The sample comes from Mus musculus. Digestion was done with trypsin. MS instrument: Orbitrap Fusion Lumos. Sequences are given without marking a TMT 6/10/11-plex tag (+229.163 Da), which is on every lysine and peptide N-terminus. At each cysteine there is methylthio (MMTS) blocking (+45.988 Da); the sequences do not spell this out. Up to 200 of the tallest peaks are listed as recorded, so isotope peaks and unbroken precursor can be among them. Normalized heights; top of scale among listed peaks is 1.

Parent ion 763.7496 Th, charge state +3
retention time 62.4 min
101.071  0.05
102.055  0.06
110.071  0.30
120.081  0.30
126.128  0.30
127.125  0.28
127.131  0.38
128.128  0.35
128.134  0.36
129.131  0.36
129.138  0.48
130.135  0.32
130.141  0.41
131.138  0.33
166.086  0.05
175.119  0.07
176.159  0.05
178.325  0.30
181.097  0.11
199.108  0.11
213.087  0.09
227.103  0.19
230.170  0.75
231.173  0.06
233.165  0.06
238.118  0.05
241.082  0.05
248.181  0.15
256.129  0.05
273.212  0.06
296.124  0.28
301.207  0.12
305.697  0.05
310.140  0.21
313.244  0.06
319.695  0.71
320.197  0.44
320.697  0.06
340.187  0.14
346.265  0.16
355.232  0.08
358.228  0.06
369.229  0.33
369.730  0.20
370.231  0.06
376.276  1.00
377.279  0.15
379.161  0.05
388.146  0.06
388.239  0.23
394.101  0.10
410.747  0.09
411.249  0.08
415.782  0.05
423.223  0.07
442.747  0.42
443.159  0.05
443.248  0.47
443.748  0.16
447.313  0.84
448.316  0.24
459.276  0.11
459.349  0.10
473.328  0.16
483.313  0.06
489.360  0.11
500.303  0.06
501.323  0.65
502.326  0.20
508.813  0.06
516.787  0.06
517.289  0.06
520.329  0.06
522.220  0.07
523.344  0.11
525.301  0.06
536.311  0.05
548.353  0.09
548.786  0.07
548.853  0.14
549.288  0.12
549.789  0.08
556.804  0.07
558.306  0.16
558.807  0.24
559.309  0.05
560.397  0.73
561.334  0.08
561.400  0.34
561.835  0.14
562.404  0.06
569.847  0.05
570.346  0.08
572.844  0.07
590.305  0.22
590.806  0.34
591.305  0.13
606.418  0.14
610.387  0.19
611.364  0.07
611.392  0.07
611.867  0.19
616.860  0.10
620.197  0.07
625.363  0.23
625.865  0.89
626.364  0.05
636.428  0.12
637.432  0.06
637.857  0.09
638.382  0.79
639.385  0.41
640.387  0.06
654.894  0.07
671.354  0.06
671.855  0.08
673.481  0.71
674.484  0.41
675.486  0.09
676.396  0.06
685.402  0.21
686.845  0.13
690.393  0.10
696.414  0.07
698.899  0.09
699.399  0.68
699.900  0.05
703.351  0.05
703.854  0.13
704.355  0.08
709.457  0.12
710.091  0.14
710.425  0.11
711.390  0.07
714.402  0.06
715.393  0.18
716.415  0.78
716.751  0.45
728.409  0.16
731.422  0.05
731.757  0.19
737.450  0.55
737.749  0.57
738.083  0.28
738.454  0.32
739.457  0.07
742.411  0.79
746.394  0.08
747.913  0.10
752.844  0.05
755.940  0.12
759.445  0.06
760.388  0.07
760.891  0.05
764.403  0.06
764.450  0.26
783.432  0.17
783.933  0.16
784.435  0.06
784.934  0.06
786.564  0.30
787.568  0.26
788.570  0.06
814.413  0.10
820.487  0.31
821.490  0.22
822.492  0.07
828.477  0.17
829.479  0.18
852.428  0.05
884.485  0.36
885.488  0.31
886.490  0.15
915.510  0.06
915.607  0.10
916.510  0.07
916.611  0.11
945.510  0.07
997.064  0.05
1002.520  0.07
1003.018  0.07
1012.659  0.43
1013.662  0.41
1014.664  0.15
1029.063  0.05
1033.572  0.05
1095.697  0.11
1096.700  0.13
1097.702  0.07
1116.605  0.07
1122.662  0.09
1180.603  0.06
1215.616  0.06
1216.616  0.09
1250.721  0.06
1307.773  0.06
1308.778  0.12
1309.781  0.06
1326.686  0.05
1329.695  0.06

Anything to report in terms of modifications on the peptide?
Yes, it is modified: oxidation on M6 and phosphorylation on T9.

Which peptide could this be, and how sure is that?
ASIHVM(ox)PDT(ph)PEILLAK [very high]

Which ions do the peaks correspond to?
102.055 imm. E, 110.071 imm. H, 126.128 reporter ion, 127.125 reporter ion, 127.131 reporter ion, 128.128 reporter ion, 128.134 reporter ion, 129.131 reporter ion, 129.138 reporter ion, 130.135 reporter ion, 130.141 reporter ion, 131.138 reporter ion, 230.170 cleaved tag, 231.173 cleaved tag isotope, 273.212 a1, 301.207 b1, 319.695 b4 2+, 320.197 b4 2+ isotope, 320.697 b4 2+ 2nd isotope, 340.187 internal PEI, 369.229 b5 2+, 369.730 b5 2+ isotope, 370.231 b5 2+ 2nd isotope, 376.276 y1, 377.279 y1 isotope, 388.239 b2, 394.101 internal PDT(ph), 442.747 b6 2+, 443.248 b6 2+ isotope, 443.748 b6 2+ 2nd isotope, 447.313 y2, 448.316 y2 isotope, 473.328 a3, 483.313 b3-H2O, 501.323 b3, 502.326 b3 isotope, 548.353 y8-H3PO4 2+, 548.786 b8 2+, 560.397 y3, 561.400 y3 isotope, 562.404 y3 2nd isotope, 590.305 b9-H3PO4 2+, 610.387 a4, 611.392 a4 isotope, 620.197 internal PDT(ph)PE, 638.382 b4, 639.385 b4 isotope, 640.387 b4 2nd isotope, 673.481 y4, 674.484 y4 isotope, 675.486 y4 2nd isotope, 703.351 b11-H3PO4 2+, 709.457 a5, 737.450 b5, 738.454 b5 isotope, 739.457 b5 2nd isotope, 786.564 y5, 787.568 y5 isotope, 788.570 y5 2nd isotope, 820.487 b6-CH4SO, 821.490 b6-CH4SO isotope, 822.492 b6-CH4SO 2nd isotope, 884.485 b6, 885.488 b6 isotope, 886.490 b6 2nd isotope, 915.607 y6, 1012.659 y7, 1013.662 y7 isotope, 1014.664 y7 2nd isotope, 1095.697 y8-H3PO4, 1096.700 y8-H3PO4 isotope, 1097.702 y8-H3PO4 2nd isotope, 1307.773 y10-H3PO4